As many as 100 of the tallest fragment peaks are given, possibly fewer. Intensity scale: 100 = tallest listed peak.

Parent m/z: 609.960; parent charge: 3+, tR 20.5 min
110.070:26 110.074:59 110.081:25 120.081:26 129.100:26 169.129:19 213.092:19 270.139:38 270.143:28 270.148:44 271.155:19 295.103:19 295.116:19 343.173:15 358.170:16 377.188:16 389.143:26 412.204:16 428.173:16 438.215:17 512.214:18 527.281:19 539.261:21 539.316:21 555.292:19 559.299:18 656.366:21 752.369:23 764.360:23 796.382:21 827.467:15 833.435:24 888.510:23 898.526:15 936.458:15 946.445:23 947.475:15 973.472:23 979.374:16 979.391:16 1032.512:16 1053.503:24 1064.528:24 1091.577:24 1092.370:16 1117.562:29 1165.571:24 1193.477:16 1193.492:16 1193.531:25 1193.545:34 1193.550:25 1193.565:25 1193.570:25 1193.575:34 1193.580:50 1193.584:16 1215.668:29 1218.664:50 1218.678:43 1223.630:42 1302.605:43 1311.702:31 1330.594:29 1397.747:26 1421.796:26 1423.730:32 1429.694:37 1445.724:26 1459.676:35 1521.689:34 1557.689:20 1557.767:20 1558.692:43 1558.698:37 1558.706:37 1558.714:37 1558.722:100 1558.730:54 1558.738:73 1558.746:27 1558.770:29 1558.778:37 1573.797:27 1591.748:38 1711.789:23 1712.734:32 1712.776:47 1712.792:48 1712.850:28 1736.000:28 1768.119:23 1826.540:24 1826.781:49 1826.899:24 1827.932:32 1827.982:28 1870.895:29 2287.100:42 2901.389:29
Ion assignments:
270.143: y3
764.360: y7
833.435: b7
936.458: b8
1064.528: b9
1193.545: b10
1330.594: b11
1429.694: b12
1558.714: b13
1712.792: b15
1302.605: a11
110.070: H immonium
120.081: F immonium
Hits: {"ILRDFMGCQEHVEPGP": "90%"}
PTMs: none | Formula: C79H122N22O24S2 | Intensity explained: 14% | Bond coverage: 8 of 15 | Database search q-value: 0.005 | Protein match: Matrix metalloproteinase-15 (MMP15, P51511) | Position in protein: 552-567 | Species: Homo sapiens | Observed mass: 1826.858 Da

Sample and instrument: Material from Homo sapiens was analysed. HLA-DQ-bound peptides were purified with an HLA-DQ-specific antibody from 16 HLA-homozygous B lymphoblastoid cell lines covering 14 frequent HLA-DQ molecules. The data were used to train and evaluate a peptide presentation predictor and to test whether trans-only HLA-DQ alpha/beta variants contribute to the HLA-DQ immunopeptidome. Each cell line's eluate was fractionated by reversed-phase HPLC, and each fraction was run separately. Sample conditions: run type: fraction series; strain: IHW09063; material: HLA-homozygous B lymphoblastoid cells; medium: RPMI with 15% fetal bovine serum and sodium pyruvate; extract: HLA-DQ-bound peptides (SPVL3 antibody affinity eluate); fraction: RP-HPLC fraction 21. Keep in mind that nobody digested this sample with a protease before measuring it. Spectra from TripleTOF 5600.